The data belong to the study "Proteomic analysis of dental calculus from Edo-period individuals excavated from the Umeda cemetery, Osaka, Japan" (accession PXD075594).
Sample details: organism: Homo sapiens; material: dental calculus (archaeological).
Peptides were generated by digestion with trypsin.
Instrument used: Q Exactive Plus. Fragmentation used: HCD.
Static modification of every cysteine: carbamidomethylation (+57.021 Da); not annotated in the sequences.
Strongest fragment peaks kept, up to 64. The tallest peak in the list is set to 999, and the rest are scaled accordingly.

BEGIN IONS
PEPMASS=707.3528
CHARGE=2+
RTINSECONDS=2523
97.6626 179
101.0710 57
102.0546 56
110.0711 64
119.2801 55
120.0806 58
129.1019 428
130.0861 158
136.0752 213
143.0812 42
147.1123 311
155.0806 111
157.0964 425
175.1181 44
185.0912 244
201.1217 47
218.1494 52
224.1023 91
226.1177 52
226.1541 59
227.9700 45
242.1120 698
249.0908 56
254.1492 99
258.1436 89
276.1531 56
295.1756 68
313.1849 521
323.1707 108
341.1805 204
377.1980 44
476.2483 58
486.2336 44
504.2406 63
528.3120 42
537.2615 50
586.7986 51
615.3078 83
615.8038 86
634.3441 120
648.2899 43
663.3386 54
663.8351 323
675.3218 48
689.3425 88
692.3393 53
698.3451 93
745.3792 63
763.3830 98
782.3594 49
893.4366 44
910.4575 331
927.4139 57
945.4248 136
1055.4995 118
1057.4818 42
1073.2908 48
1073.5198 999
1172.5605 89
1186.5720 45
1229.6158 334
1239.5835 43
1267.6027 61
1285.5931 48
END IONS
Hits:
#1 SPGVYFERTTEK, 0.99
Modifications: none
Elemental formula: C63H96N16O21
Precursor error: -1.8 ppm
Explained intensity: 80%
Cleavages seen: 10 of 11
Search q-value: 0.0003
Neutral mass: 1412.691 Da
Order taken from the database: R8-T9
Marked peaks: 102.0546 -> imm. E, 120.0806 -> imm. F, 129.1019 -> y1-H2O, 130.0861 -> y1-NH3, 136.0752 -> imm. Y, 147.1123 -> y1, 155.0806 -> int PG, 157.0964 -> a2, 185.0912 -> b2, 224.1023 -> b3-H2O, 242.1120 -> b3, 254.1492 -> int PGV, 258.1436 -> y2-H2O, 276.1531 -> y2, 313.1849 -> a4, 323.1707 -> b4-H2O, 341.1805 -> b4, 377.1980 -> y3, 476.2483 -> a5, 486.2336 -> b5-H2O, 504.2406 -> b5, 537.2615 -> y8++, 586.7986 -> y9++, 615.3078 -> y10++, 615.8038 -> y10++ isotope, 634.3441 -> y5, 663.8351 -> y11++, 698.3451 -> precursor-H2O++, 745.3792 -> y6-H2O, 763.3830 -> y6, 893.4366 -> y7-NH3, 910.4575 -> y7, 1055.4995 -> y8-H2O, 1073.5198 -> y8, 1229.6158 -> y10, 1267.6027 -> b11